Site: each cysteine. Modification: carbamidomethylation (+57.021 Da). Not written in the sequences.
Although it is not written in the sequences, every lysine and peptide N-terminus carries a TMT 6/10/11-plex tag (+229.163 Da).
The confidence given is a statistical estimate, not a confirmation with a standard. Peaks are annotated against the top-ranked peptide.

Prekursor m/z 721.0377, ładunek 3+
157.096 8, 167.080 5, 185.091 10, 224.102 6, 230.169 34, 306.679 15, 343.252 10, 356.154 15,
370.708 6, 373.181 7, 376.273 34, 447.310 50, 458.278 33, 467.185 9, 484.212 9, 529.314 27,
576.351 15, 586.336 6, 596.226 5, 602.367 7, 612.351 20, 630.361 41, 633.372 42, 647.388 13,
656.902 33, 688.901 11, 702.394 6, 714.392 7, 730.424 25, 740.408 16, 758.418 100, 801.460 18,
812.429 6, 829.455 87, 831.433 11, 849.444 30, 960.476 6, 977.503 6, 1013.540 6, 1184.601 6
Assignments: 157.096: int(PS-CO) | 167.080: int(PS-H2O) | 185.091: int(PS) | 230.169: cleaved tag | 343.252: b(1) | 356.154: int(PSGN) | 376.273: y(1) | 447.310: y(2) | 458.278: b(2) | 484.212: int(PSGNQ) | 529.314: b(3) | 576.351: y(3) | 602.367: a(4) | 612.351: b(4)-H2O | 630.361: b(4) | 633.372: y(4) | 702.394: y(5)-H2O | 730.424: a(5) | 740.408: b(5)-H2O | 758.418: b(5) | 801.460: a(6) | 812.429: b(6)-NH3 | 829.455: b(6) | 831.433: y(6)-H2O | 849.444: y(6) | 960.476: y(7)-NH3 | 977.503: y(7) | 1013.540: b(8) | 1184.601: b(10)
Peptide candidates: {"LDATQAPSGNQESGEAK": "very strong, 99%"}
Modified residues: only the fixed ones; Matched intensity: 85%; Bond coverage: 13 of 16; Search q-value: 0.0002; Precursor neutral mass: 2160.091 Da; Order not fixed by the main ion series: P7-S8, G9-N10, E12-S13

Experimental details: Proteins were subjected to digestion with trypsin. The experiment used HCD for fragmentation.